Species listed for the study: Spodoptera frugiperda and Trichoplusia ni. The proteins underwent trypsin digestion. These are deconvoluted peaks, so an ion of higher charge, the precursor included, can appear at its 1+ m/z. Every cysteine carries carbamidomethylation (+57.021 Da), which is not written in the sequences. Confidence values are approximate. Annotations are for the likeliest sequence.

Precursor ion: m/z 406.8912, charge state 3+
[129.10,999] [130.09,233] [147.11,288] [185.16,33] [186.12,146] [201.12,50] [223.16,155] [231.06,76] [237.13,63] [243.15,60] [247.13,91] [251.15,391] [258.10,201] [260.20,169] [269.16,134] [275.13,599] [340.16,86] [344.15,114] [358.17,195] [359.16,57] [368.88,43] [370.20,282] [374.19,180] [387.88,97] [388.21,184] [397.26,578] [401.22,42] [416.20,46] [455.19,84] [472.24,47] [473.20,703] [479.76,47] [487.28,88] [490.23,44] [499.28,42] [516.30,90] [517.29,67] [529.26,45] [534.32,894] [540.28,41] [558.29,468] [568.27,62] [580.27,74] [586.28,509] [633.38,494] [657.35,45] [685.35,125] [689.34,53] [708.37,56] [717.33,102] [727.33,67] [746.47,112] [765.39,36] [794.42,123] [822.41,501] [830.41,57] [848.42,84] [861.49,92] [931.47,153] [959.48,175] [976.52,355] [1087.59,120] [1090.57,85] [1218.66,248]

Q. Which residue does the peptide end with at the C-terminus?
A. Lysine, symbol K.

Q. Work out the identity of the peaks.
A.
ion	m/z
y1	147.11
y2	260.20
y3	397.26
y4	534.32
y5	633.38
y6	746.47
y7	861.49
y8	976.52
y9 3+	368.88
y10 3+	387.88
b3	243.15
b4	358.17
b5	473.20
b6	586.28
b7	685.35
b8	822.41
b9	959.48
y1-H2O	129.10
y1-NH3	130.09
y4-H2O	516.30
y4-NH3	517.29
y8-H2O 2+	479.76
y9-NH3	1087.59
b4-H2O	340.16
b5-H2O	455.19
b6-H2O	568.27
a6	558.29
a7	657.35
a8	794.42
a9	931.47
p-NH3 3+	401.22
p	1218.66
int. GK	186.12
int. HL-CO	223.16
int. DD	231.06
int. VH	237.13
int. HH-CO	247.13
int. HL	251.15
int. HH	275.13
int. DDI	344.15
int. KDD	359.16
int. VHH	374.19
int. HHL	388.21
int. KDDI	472.24
int. IVHH	487.28

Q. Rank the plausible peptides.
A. GGKDDIVHHLK, 99%